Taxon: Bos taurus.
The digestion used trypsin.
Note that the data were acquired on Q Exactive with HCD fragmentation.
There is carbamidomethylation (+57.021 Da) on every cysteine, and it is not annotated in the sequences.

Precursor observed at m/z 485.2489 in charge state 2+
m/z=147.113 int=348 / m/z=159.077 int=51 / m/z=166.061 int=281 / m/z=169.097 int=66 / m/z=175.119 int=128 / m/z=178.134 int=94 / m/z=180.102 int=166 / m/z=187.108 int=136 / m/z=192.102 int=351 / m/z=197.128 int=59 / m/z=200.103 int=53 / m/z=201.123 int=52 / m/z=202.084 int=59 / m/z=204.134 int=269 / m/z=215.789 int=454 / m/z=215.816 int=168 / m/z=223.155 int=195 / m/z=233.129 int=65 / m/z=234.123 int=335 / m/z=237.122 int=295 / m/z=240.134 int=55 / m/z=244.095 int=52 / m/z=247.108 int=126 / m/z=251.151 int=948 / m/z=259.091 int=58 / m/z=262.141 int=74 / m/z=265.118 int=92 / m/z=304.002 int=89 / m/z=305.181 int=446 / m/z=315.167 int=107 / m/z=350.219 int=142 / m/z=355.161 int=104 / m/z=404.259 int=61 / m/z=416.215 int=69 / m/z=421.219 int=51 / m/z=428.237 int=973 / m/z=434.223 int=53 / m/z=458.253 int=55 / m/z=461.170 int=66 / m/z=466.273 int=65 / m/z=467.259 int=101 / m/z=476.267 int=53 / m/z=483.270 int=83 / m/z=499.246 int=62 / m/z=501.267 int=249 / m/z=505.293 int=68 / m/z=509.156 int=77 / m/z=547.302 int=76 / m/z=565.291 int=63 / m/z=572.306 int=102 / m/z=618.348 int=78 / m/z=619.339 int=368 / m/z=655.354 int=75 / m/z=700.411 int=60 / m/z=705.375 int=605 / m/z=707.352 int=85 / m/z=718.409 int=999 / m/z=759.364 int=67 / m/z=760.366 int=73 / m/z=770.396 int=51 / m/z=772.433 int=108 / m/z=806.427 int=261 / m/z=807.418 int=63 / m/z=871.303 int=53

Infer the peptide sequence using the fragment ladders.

Precursor (2+) at m/z 485.2489: neutral mass 968.483 Da.

y ladder from the C-terminus, baseline water + proton = 19.018:
y1 147.113: +128.095 = K
y3 305.181: +158.068 = a gap, perhaps A + S, or G + T
y4 434.223: +129.042 = E
y5 547.302: +113.079 = L/I
y6 618.348: +71.046 = A
y7 705.375: +87.027 = S
y8 806.427: +101.052 = T
How far from the last y ion to MH+? 163.06 = Y

Result: YTSALE(158.068 Da)K, incomplete where a mass is shown. Each L may be isoleucine.

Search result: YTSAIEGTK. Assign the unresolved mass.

Gap 158.068 -> GT (158.069)
Calculated mass 968.481 Da; observed 968.483 Da.

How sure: 99%
Fragment matches:
* 147.11 = y1
* 305.18 = y3
* 434.22 = y4
* 547.30 = y5
* 618.35 = y6
* 705.38 = y7
* 806.43 = y8
* 265.12 = b2
* 416.22 = y4-18
* 247.11 = b2-18
* 237.12 = a2